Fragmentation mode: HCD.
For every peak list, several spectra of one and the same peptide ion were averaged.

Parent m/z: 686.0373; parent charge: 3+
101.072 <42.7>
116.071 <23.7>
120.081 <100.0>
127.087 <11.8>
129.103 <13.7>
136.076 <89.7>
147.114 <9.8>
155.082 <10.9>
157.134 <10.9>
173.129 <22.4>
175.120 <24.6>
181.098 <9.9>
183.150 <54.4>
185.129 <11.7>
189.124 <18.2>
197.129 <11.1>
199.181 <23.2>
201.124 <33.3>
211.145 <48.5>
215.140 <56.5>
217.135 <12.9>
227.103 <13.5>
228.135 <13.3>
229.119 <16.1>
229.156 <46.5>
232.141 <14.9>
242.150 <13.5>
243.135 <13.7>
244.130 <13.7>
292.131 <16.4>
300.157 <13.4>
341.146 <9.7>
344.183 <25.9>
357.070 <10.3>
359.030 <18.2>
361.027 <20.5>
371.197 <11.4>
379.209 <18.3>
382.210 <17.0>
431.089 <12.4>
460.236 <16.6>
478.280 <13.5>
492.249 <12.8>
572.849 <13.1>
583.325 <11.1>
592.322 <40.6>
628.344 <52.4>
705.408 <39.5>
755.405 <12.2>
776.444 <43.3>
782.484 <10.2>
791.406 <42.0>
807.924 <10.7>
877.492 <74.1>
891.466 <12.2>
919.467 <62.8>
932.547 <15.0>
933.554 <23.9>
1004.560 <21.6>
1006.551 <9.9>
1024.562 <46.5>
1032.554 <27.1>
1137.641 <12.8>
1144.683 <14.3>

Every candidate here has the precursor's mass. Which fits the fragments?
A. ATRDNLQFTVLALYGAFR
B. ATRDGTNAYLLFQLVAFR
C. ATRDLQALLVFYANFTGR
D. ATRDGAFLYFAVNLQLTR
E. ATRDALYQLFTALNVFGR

Final answer: E, ATRDALYQLFTALNVFGR.

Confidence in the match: secure, 99%
Interpreted peaks: 101.072 = imm. Q, 120.081 = imm. F, 136.076 = imm. Y, 155.082 = b2-H2O, 157.134 = int(AL-CO), 175.120 = y1, 185.129 = int(AL), 228.135 = int(LN), 232.141 = y2, 242.150 = int(QL), 292.131 = int(YQ), 300.157 = int(DAL), 379.209 = y3, 460.236 = b8++, 478.280 = y4, 592.322 = y5, 628.344 = b6, 705.408 = y6, 776.444 = y7, 791.406 = b7, 877.492 = y8, 891.466 = a8, 919.467 = b8, 1004.560 = a9, 1006.551 = y9-H2O, 1024.562 = y9, 1032.554 = b9, 1137.641 = y10